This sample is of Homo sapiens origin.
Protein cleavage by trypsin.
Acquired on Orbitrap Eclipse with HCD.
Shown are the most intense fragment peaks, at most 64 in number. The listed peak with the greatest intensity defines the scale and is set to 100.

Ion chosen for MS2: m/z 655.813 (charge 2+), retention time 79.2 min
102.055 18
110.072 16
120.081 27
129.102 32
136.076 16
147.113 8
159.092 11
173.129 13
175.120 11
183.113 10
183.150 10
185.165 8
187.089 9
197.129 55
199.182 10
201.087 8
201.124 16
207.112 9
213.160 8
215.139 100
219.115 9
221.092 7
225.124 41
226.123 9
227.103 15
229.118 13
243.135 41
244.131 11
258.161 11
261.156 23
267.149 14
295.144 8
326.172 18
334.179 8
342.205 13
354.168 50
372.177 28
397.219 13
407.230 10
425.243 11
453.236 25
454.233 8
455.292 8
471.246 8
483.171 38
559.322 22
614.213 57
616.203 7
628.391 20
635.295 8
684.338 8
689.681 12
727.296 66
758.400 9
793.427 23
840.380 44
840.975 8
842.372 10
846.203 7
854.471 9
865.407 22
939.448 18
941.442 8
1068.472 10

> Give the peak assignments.
- 147.113: y_1 +K
- 261.156: y_2 +N
- 483.171: y_3 +C[+119.0041]
- 614.213: y_4 +M
- 727.296: y_5 +L
- 840.380: y_6 +L
- 939.448: y_7 +V
- 243.135: b_2 +EL
- 372.177: b_3 +E
- 471.246: b_4 +V
- 129.102: y_1-H2O
- 244.131: y_2-NH3
- 225.124: b_2-H2O
- 354.168: b_3-H2O
- 453.236: b_4-H2O
- 102.055: a_1
- 215.139: a_2
- 185.165: internal VL-CO
- 201.124: internal EV-CO
- 213.160: internal VL
- 229.118: internal EV
- 342.205: internal LEV

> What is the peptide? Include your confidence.
ELEVLLMC[+119.0041]NK
P(correct): 90%